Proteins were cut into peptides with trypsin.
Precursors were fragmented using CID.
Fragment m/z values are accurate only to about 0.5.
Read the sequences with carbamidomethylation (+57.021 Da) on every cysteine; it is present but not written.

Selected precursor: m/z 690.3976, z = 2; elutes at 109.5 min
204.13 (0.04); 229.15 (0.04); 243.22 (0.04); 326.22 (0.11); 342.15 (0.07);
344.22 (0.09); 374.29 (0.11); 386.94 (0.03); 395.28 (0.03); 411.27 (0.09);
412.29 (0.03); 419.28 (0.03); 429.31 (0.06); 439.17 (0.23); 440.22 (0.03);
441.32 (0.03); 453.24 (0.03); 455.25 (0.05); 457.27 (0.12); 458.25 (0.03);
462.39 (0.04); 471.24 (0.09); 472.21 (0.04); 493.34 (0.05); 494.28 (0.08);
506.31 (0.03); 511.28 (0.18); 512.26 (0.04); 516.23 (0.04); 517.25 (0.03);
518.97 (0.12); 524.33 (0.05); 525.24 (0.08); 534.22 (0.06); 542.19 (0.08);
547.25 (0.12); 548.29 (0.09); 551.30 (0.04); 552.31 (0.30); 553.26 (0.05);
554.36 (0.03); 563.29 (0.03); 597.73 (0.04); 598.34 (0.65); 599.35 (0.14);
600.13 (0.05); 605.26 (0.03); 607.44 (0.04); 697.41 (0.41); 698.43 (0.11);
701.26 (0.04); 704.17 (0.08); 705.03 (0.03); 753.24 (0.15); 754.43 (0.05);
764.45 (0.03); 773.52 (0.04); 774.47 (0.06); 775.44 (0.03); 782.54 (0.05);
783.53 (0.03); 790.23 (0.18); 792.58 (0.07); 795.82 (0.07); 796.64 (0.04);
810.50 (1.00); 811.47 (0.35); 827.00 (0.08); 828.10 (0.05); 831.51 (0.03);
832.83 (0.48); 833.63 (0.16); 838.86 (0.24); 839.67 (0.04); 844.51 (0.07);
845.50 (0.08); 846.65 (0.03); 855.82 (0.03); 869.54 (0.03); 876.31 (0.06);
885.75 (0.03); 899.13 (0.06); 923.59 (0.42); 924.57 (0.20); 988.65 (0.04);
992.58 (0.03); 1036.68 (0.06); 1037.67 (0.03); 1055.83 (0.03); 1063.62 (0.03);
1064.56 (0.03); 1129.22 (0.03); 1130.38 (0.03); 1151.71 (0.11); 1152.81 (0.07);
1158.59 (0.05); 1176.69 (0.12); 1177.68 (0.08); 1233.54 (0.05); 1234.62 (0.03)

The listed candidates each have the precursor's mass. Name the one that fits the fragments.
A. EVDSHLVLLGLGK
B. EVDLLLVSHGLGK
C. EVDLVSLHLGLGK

B
Compare the matched b and y ions: 11 for A, 19 for B and 14 for C.

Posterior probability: 0.99
Peak assignments: 204.13 [y_2] | 374.29 [y_4] | 511.28 [y_5] | 598.34 [y_6] | 697.41 [y_7] | 810.50 [y_8] | 923.59 [y_9] | 1036.68 [y_10] | 518.97 [y_10^2+] | 1151.71 [y_11] | 229.15 [b_2] | 344.22 [b_3] | 457.27 [b_4] | 782.54 [b_7] | 869.54 [b_8] | 1063.62 [b_10] | 1176.69 [b_11] | 493.34 [y_5-H2O] | 494.28 [y_5-NH3] | 792.58 [y_8-H2O] | 326.22 [b_3-H2O] | 439.17 [b_4-H2O] | 552.31 [b_5-H2O] | 764.45 [b_7-H2O] | 988.65 [b_9-H2O] | 1158.59 [b_11-H2O] | 429.31 [a_4] | 440.22 [b_4-H2O isotope] | 458.25 [b_4 isotope] | 512.26 [y_5 isotope] | 553.26 [b_5-H2O isotope] | 599.35 [y_6 isotope] | 698.43 [y_7 isotope] | 783.53 [b_7 isotope] | 811.47 [y_8 isotope] | 924.57 [y_9 isotope] | 1037.67 [y_10 isotope] | 1152.81 [y_11 isotope] | 1177.68 [b_11 isotope]